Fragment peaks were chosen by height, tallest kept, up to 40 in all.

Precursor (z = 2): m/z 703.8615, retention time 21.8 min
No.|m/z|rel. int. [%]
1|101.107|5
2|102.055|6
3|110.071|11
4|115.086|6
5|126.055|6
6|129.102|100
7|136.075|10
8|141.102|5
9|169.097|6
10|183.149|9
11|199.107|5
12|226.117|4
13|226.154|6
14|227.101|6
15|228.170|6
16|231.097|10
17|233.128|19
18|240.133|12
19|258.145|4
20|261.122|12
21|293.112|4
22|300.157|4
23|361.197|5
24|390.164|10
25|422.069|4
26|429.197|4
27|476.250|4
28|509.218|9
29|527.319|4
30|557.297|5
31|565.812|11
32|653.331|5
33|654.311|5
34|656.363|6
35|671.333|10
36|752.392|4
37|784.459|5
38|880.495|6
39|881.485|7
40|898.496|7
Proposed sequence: KVGEIEKNPYET 0.90
Elemental formula: C62H99N15O22; Matched intensity: 27%; Bonds covered: 5 of 11; Protein match: Neprilysin-1-like (LOC103512868, A0A3Q0J0M1); Neutral mass: 1405.708 Da; Order taken from the database: K1-V2, G3-I5, P9-T12
Matched peaks: 101.11 [a1], 102.06 [y1-H2O], 136.08 [imm(Y)], 228.17 [b2], 231.10 [y2-H2O], 300.16 [int(GEI)], 390.16 [int(PYE)], 429.20 [int(GEIE)], 509.22 [y4], 527.32 [b5], 656.36 [b6], 784.46 [b7], 880.50 [b8-H2O], 881.49 [b8-NH3], 898.50 [b8]

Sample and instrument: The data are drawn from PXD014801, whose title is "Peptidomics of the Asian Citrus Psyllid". The sample is from Diaphorina citri. The peptides went into the measurement without being digested by a protease. Note that the instrument was Orbitrap Fusion Lumos.